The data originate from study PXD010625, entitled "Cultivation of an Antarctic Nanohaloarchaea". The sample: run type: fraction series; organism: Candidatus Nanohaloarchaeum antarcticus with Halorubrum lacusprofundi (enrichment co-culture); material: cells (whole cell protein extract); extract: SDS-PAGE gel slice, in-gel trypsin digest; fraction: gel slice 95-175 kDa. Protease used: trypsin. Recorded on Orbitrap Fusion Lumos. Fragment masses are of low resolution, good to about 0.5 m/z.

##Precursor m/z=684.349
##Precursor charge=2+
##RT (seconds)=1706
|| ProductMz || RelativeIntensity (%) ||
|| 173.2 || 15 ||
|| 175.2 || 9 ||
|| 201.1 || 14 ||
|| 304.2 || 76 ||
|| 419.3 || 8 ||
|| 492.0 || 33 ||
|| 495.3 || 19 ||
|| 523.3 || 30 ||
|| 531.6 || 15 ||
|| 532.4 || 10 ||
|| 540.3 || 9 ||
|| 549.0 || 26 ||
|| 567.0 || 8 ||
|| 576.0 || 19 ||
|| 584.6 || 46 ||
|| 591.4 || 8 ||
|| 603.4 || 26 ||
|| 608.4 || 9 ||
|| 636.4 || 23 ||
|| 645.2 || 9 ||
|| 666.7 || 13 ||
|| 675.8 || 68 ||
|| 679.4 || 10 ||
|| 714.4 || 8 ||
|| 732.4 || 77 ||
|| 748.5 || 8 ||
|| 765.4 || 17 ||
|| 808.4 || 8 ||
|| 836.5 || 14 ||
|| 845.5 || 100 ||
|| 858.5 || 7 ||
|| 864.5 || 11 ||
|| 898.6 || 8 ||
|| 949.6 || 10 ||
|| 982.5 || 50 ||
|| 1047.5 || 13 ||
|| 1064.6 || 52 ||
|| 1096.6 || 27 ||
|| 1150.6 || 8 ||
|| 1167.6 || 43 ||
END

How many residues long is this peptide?
12 amino acid residues.

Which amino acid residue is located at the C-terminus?
Residue: arginine (R).

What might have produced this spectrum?
SIANHLEALDER 99%

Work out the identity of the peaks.
- a2+, 173.2
- y1+, 175.2
- b2+, 201.1
- y2+, 304.2
- y3+, 419.3
- y8++, 492.0
- a5+, 495.3
- b5+, 523.3
- y4+, 532.4
- y9++, 549.0
- y10++, 584.6
- y5+, 603.4
- a6+, 608.4
- b6+, 636.4
- parent-H2O++, 675.8
- y6-H2O+, 714.4
- y6+, 732.4
- b7-NH3+, 748.5
- b7+, 765.4
- a8+, 808.4
- b8+, 836.5
- y7+, 845.5
- b9+, 949.6
- y8+, 982.5
- b10-NH3+, 1047.5
- b10+, 1064.6
- y9+, 1096.6
- y10-NH3+, 1150.6
- y10+, 1167.6

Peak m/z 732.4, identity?
The signal at m/z 732.4 is annotated y6+: the last 6 residues (EALDER), charge 1+.

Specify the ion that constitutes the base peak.
At m/z 845.5 the ion is y7+, which denotes the last 7 residues (LEALDER), charge 1+.

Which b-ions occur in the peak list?
b2, b5, b6, b7, b8, b9 and b10.

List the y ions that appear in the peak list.
y1, y2, y3, y4, y5, y6, y7, y8, y9 and y10.